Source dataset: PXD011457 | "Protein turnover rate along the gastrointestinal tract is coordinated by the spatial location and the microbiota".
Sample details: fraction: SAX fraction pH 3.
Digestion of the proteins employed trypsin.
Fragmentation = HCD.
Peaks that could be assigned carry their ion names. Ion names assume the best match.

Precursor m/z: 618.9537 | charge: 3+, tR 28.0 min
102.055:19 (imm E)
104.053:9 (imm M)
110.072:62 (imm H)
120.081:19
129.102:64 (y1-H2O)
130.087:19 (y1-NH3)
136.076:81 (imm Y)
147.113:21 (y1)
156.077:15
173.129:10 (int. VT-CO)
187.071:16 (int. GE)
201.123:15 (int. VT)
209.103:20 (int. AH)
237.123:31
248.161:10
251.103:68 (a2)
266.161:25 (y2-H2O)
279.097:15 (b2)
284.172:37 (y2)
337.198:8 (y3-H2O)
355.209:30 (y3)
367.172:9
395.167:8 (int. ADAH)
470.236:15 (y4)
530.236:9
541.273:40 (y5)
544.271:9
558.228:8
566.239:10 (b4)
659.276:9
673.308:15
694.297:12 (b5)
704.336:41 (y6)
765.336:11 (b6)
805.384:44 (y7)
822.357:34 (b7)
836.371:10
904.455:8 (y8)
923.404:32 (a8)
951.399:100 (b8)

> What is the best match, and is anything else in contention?
DYMRQAGEVTYADAHK 98%

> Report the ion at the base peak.
At m/z 951.399 the ion is b8, which denotes the first 8 residues (DYMRQAGE), charge 1+.